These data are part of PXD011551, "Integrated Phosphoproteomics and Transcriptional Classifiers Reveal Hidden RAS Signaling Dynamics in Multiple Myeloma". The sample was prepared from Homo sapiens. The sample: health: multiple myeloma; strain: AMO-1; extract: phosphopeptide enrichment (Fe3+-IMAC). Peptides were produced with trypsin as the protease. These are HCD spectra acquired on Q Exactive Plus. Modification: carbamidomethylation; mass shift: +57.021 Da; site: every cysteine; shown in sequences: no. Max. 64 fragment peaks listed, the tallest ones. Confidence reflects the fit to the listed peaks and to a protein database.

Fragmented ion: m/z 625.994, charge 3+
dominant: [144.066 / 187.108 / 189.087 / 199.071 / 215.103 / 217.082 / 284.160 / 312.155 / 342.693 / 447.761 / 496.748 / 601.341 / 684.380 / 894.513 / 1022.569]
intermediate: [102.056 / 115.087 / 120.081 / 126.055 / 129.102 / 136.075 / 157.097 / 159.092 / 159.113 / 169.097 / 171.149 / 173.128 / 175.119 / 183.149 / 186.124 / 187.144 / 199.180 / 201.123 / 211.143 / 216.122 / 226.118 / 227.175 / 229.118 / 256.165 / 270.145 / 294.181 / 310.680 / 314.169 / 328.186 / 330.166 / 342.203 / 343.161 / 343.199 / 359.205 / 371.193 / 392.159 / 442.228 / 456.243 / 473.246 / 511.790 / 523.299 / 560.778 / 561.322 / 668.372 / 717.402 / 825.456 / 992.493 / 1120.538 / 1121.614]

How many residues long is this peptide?
Length: 17 residues.

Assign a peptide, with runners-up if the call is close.
DTIIDVVGAPLT[+79.9663]PNSRK (0.99)

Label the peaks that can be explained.
  129.102 y1-H2O
  157.097 internal VG
  169.097 internal AP
  183.149 internal PL-CO
  187.108 internal DV-CO
  189.087 a2
  199.071 b2-H2O
  199.180 internal II-CO
  201.123 internal ID-CO
  211.143 internal PL
  215.103 internal DV
  217.082 b2
  226.118 internal GAP
  227.175 internal II
  229.118 internal ID
  256.165 internal VVG
  312.155 b3-H2O
  314.169 internal DVV
  328.186 internal IDV
  330.166 b3
  342.203 internal IID
  342.693 y6-H3PO4^2+
  371.193 internal DVVG
  392.159 internal PLT[+79.9663]
  447.761 y8-H3PO4^2+
  496.748 y8^2+
  511.790 y10-H3PO4^2+
  560.778 y10^2+
  561.322 y11-H3PO4^2+
  601.341 y5
  668.372 y13-H3PO4^2+
  684.380 y6-H3PO4
  894.513 y8-H3PO4
  992.493 y8
  1022.569 y10-H3PO4
  1120.538 y10

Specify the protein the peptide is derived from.
DNA methyltransferase 1-associated protein 1 (DMAP1, Q9NPF5), residues 434 to 450.